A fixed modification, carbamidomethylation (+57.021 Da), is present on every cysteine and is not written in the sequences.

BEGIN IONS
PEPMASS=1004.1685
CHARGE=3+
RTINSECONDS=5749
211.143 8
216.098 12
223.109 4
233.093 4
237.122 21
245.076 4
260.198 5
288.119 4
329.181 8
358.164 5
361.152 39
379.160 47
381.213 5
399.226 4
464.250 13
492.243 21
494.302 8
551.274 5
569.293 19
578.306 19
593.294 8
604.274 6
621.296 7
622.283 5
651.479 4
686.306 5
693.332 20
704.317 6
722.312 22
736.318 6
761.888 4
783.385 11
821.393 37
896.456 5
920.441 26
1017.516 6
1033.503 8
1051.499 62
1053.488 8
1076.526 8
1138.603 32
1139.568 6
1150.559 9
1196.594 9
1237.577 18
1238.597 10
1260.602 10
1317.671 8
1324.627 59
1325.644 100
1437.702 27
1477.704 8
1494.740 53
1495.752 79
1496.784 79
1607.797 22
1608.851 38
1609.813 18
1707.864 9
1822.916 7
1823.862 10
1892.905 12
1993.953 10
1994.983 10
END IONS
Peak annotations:
- y5, 578.306
- y6, 693.332
- y7, 821.393
- y9, 1051.499
- y10, 1150.559
- y12, 1324.627
- y13, 1437.702
- y14, 1494.740
- y15, 1607.797
- b3, 379.160
- b4, 492.243
- b5, 621.296
- b6, 736.318
- y9-H2O, 1033.503
- y14-NH3, 1477.704
- b2-H2O, 233.093
- b3-H2O, 361.152
- a2, 223.109
- a4, 464.250
- a5, 593.294
- int. TAD, 288.119
- int. SQI, 329.181
- int. PLATAD, 569.293
- y14 iso1, 1495.752
Match: YSQIEDPLATADVLGISSVMVQDMSGKR [0.90]
Modifications: none; Molecular formula: C128H212N34O45S2; Theoretical neutral mass: 3009.4787 Da; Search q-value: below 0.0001; Measured neutral mass: 3009.484 Da; Residues whose order the peaks leave open: Y1-Q3, P7-V13, M20-V21, M24-R28

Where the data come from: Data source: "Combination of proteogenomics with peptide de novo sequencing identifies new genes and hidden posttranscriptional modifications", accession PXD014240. The sample under study is from Sordaria macrospora. Proteolysis was carried out with trypsin.